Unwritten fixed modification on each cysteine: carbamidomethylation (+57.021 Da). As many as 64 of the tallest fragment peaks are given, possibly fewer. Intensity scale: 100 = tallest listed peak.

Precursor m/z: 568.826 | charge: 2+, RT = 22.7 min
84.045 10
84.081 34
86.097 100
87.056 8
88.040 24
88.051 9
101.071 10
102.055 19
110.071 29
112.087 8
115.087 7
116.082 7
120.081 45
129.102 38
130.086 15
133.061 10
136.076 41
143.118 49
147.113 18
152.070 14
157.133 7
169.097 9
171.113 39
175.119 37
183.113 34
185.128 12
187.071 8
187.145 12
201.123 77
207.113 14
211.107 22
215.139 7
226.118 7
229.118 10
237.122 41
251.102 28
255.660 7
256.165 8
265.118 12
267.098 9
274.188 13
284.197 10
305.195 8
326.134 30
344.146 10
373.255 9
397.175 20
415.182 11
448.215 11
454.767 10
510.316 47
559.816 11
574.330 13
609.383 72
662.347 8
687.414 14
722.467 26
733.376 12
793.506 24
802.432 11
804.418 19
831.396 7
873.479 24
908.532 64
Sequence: EVDAIVHVVR (99%)
Mods: none
Monoisotopic mass: 1135.6350 Da
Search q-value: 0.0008
Residues whose order the peaks leave open: E1-V2
Fragment ions:
175.119: y1
274.188: y2
373.255: y3
510.316: y4
609.383: y5
305.195: y5 2+
722.467: y6
793.506: y7
908.532: y8
454.767: y8 2+
229.118: b2
344.146: b3
415.182: b4
211.107: b2-H2O
326.134: b3-H2O
397.175: b4-H2O
102.055: a1
201.123: a2
559.816: precursor-H2O 2+
157.133: AI-CO internal
185.128: AI internal
187.071: DA internal
284.197: AIV internal
84.045: E-H2O immonium
86.097: L/I immonium
88.040: D immonium
110.071: H immonium
112.087: R-NH3 immonium

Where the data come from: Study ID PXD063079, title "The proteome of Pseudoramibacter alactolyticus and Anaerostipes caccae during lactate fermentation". The study's record names Anaerostipes caccae and Pseudoramibacter alactolyticus. Experimental condition: material: cells; time: mid-exponential phase. Proteins were subjected to digestion with trypsin. Setup: Q Exactive, HCD.